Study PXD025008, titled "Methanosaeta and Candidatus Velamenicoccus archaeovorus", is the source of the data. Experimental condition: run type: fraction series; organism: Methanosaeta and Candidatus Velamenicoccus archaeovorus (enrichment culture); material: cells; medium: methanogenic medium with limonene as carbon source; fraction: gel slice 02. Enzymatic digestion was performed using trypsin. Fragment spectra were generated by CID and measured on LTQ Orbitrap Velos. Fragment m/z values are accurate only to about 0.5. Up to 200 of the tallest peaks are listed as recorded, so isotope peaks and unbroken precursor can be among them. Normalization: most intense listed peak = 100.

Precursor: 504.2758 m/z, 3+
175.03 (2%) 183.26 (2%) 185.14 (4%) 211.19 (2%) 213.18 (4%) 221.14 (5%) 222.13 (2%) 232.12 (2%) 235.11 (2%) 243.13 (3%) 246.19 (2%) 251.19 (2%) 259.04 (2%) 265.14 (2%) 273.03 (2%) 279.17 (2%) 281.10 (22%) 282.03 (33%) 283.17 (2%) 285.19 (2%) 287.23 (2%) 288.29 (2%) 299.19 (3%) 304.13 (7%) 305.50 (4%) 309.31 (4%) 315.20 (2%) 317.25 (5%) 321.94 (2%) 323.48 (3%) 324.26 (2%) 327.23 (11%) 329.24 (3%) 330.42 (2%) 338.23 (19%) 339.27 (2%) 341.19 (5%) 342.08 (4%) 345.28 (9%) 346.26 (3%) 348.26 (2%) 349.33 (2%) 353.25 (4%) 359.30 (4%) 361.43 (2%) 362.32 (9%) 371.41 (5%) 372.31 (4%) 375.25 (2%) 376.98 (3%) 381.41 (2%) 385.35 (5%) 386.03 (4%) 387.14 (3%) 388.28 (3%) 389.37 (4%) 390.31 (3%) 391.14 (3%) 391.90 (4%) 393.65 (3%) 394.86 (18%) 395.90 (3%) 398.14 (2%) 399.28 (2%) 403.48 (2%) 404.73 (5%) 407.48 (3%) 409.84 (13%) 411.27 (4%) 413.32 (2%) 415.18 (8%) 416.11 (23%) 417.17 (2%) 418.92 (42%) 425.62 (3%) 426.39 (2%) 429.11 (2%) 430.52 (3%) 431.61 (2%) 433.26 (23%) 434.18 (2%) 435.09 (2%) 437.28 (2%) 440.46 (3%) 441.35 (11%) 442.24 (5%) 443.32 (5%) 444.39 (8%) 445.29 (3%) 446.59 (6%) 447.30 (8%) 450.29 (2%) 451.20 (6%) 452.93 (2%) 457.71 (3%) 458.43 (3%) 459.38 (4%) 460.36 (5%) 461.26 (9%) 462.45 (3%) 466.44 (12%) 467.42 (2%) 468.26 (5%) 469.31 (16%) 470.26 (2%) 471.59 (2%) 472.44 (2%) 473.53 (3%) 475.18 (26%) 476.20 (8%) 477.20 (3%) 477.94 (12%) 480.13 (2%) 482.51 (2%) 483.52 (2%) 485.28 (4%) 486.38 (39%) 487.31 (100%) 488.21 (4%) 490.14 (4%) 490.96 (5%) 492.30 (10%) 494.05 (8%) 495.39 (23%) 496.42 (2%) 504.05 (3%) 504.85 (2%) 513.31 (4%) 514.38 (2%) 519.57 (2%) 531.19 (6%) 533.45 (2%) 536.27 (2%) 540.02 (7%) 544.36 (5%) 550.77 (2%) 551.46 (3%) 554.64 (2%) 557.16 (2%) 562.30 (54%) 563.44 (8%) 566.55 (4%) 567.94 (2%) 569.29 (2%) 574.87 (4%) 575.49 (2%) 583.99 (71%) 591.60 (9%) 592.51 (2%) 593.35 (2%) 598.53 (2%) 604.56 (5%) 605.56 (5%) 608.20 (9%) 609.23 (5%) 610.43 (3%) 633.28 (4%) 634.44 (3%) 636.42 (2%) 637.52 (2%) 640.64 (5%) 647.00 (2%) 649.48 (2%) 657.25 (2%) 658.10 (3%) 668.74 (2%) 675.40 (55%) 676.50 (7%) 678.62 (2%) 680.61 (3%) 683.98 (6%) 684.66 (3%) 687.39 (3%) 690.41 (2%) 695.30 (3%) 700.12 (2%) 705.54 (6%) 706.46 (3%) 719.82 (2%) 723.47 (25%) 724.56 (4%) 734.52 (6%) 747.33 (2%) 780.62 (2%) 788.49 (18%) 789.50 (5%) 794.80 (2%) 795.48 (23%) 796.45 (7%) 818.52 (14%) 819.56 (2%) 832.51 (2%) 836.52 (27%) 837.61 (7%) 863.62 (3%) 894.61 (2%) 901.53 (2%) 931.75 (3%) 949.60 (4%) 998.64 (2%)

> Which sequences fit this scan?
  SGSLPAPLIIEEER | 99%

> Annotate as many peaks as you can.
583.99 (y10++) | 675.40 (y5) | 562.30 (y4) | 418.92 (b9++) | 282.03 (y4++) | 836.52 (b9) | 723.47 (b8) | 433.26 (y3) | 495.39 (b6-H2O) | 338.23 (y5++) | 788.49 (y6) | 394.86 (y6++) | 818.52 (b9-H2O) | 409.84 (b9-H2O++) | 466.44 (b10-H2O++) | 327.23 (b4-H2O) | 362.32 (b8++) | 345.28 (b4) | 563.44 (y4 M+1) | 837.61 (b9 M+1) | 676.50 (y5 M+1) | 789.50 (y6 M+1) | 949.60 (b10) | 513.31 (b6) | 724.56 (b8 M+1) | 496.42 (b6-H2O M+1) | 232.12 (b3) | 434.18 (y3 M+1) | 819.56 (b9-H2O M+1) | 514.38 (b6 M+1)

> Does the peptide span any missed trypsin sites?
No missed cleavages.

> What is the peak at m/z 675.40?
The peak at m/z 675.40 is the ion y5, which here means the last 5 residues (IEEER), charge 1+.

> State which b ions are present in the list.
b3, b4, b6, b8, b9 and b10.

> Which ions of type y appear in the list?
y3, y4, y5, y6 and y10.